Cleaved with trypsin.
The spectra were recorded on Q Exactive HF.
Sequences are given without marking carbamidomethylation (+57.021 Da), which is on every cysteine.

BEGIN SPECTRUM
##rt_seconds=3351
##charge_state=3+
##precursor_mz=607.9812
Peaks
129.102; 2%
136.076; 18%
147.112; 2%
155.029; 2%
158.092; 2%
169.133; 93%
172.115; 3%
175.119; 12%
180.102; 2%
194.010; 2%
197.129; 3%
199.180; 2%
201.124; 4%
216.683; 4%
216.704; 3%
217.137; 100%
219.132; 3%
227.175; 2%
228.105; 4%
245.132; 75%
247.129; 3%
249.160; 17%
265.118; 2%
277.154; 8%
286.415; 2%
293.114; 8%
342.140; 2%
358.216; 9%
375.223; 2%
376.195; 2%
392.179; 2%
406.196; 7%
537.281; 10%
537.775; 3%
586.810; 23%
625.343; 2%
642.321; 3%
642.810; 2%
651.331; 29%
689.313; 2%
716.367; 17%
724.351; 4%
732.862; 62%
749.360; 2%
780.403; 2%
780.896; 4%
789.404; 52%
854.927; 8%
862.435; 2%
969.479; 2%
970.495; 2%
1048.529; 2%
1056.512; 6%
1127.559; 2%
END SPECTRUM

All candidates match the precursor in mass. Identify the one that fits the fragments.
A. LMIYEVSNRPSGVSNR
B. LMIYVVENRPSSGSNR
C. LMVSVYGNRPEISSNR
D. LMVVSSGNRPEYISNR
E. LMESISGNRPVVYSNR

A, sequence LMIYEVSNRPSGVSNR. b and y ions with a match: 11 for A, 8 for B, 5 for C, 5 for D and 5 for E.

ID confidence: 0.99
Identified fragments: y1 (175.119), y3 (376.195), y7 (716.367), y10++ (537.281), y11++ (586.810), y12++ (651.331), y13++ (732.862), y14++ (789.404), y15++ (854.927), b2 (245.132), b3 (358.216), y1-NH3 (158.092), y9-NH3 (969.479), y10-NH3 (1056.512), y12-H2O++ (642.321), y13-NH3++ (724.351), y14-H2O++ (780.403), y14-NH3++ (780.896), a2 (217.137), internal IY-CO (249.160), internal YE-CO (265.118), internal IY (277.154), internal YE (293.114), internal YEV (392.179), internal IYE (406.196), imm. Y (136.076)